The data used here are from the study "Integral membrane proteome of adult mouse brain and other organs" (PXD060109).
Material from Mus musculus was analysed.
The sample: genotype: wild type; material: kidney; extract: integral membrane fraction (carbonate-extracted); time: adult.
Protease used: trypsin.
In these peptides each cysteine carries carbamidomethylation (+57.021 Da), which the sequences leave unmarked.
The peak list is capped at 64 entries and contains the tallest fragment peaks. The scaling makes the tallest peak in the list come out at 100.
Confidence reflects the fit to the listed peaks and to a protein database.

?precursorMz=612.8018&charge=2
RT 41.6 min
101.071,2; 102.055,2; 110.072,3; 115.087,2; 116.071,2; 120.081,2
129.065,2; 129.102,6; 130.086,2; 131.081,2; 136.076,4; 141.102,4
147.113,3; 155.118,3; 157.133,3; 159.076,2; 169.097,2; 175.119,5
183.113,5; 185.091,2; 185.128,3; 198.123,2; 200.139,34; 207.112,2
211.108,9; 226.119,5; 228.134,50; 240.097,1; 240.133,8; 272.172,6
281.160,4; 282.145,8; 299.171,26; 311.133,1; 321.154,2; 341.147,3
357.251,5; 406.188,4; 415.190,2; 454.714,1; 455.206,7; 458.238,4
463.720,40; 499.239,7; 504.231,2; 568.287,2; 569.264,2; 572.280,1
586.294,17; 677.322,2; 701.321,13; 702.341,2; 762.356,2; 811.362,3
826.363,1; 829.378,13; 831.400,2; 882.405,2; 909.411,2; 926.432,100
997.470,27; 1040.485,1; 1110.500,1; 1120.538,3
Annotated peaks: y_8 926.432; b_2 228.134; y_8²⁺ 463.720; a_2 200.139; y_9 997.470; b_3 299.171; y_5 586.294; y_6 701.321; y_7 829.378; b_2-NH3 211.108; b_3-NH3 282.145; y_9²⁺ 499.239; y_8-NH3²⁺ 455.206; y_2 272.172; int PQ 226.119; b_3-H2O 281.160; y_7-H2O²⁺ 406.188; y_4 458.238; int AP-CO 141.102; y_7-H2O 811.362; int LA-CO 157.133; int PQD 341.147; int LA 185.128; y_7²⁺ 415.190; y_8-NH3 909.411; imm. Q 101.071; imm. E 102.055; int AP 169.097; y_5-H2O 568.287; int PQ-CO 198.123; y_5-NH3 569.264; y_1 116.071; y_8-H2O²⁺ 454.714
Best candidate: NLAPQDQGERP
Confidence in the match: confident, 99%
Other possibilities: n/a
PTMs: none | Elemental formula: C50H81N17O19 | Intensity explained: 84% | Backbone bonds with an ion: 8 of 10 | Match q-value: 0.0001 | Measured neutral mass: 1223.589 Da | Stretches of unproven order: N1-L2, G8-E9